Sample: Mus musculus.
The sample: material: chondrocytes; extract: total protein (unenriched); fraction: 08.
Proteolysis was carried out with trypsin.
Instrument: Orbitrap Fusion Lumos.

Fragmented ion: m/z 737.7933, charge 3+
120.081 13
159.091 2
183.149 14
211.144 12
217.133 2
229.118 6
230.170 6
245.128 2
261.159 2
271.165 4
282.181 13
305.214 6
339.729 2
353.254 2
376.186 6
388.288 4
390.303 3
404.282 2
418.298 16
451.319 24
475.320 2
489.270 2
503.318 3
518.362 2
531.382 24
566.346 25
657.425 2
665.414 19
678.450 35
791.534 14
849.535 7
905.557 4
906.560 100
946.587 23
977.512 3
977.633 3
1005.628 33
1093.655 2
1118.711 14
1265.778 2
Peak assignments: 906.560 -> b5 | 678.450 -> b3 | 1005.628 -> b6 | 566.346 -> y2 | 451.319 -> y1 | 531.382 -> b2 | 946.587 -> y6 | 665.414 -> y3 | 418.298 -> b1 | 183.149 -> internal PL-CO | 1118.711 -> b7 | 791.534 -> b4 | 282.181 -> internal PLA | 120.081 -> imm(F) | 211.144 -> internal PL | 849.535 -> y5 | 229.118 -> internal LD | 376.186 -> internal FLD | 305.214 -> intact tag | 977.633 -> a6 | 390.303 -> a1 | 1093.655 -> y7 | 1265.778 -> b8 | 245.128 -> internal FP | 261.159 -> internal LF | 489.270 -> internal LFLD | 217.133 -> internal FP-CO
ID: [TMTpro]-ILFLDVLFPLAVDK[TMTpro]
Posterior probability: 99%
Modified residues: a TMTpro tag on the N-terminus and a TMTpro tag on K14 | Chemical formula: C96[13C]14H177N17[15N]4O25 | Calculated monoisotopic mass: 2210.3576 Da | Mass error: +0.2 ppm | Backbone bonds with an ion: 12 of 13 | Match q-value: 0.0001 | Protein match: UDP-glucose:glycoprotein glucosyltransferase 1 (Uggt2, E9Q4X2) | Order taken from the database: L10-A11